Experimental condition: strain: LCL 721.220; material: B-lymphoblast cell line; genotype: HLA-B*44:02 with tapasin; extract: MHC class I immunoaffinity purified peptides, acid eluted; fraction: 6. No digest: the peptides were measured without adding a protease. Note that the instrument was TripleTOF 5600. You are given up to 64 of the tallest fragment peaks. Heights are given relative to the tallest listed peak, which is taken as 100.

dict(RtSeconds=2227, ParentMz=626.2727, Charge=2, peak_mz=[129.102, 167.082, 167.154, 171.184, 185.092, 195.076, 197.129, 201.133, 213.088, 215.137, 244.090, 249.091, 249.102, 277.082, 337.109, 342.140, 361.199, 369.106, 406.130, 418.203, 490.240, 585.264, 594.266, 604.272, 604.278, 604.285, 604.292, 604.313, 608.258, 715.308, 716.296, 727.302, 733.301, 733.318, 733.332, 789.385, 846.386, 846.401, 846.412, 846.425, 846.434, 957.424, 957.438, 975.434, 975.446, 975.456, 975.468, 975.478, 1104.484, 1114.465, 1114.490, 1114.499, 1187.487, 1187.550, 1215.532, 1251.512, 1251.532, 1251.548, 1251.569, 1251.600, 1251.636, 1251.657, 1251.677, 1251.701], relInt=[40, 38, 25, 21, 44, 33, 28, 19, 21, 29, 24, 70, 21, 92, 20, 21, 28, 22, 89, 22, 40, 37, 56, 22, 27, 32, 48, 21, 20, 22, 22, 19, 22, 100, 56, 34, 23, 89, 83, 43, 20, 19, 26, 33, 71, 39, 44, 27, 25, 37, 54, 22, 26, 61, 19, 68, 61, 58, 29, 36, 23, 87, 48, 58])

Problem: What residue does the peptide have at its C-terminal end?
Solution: Tryptophan (W)

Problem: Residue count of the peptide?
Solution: It contains 9 residues.

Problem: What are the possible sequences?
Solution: M[+15.9949]EELENERW (confidence 99%)

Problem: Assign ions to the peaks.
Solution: b2-CH4SO at 213.088; a2 at 249.091; b2 at 277.082; y2 at 361.199; b3 at 406.130; y3 at 490.240; y4 at 604.285; y5-H2O at 715.308; y5-NH3 at 716.296; y5 at 733.332; y6 at 846.412; y7-H2O at 957.438; y7 at 975.456; y8 at 1104.484; precursor at 1251.532

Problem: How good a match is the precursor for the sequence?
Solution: That is an error of +5.7 ppm, since the calculated m/z is 626.2692.

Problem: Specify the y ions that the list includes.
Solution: y2, y3, y4, y5, y6, y7 and y8.